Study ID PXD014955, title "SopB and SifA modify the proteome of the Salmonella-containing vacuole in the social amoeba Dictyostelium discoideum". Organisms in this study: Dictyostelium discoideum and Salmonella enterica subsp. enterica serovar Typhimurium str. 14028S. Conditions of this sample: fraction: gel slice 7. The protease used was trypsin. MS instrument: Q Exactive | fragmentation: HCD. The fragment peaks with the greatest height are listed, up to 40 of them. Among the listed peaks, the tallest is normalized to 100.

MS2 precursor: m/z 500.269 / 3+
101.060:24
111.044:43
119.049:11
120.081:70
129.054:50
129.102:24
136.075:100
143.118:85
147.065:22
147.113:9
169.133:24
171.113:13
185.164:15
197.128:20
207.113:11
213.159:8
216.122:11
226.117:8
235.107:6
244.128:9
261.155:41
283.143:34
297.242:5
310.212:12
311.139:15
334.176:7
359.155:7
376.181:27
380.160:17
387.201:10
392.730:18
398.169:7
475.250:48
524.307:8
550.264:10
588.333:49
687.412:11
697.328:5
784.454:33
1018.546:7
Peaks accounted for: {"136.075": "immonium Y", "143.118": "a2", "120.081": "immonium F", "588.333": "y5", "475.250": "y4", "261.155": "y2", "283.143": "internal YF-28", "784.454": "y7", "376.181": "y3", "129.102": "y1-18", "169.133": "internal PV-28", "197.128": "internal PV", "392.730": "y7(2+)", "380.160": "internal YFS-18", "185.164": "internal VI-28", "311.139": "internal YF", "171.113": "b2", "310.212": "internal PVI", "207.113": "internal FS-28", "550.264": "b5-18", "147.113": "y1", "244.128": "y2-17", "213.159": "internal VI", "524.307": "internal PVIVD", "334.176": "b3", "398.169": "internal YFS", "359.155": "y3-17", "1018.546": "y9", "235.107": "internal FS", "697.328": "b6-18"}
Candidates, best first:
1) GLYFSFPVIVDNK: 99%
Mods: none; Bonds covered: 9 of 12; Protein's organism: Dictyostelium discoideum; Observed mass: 1497.785 Da; Residues whose order the peaks leave open: G1-L2, S5-F6, P7-V8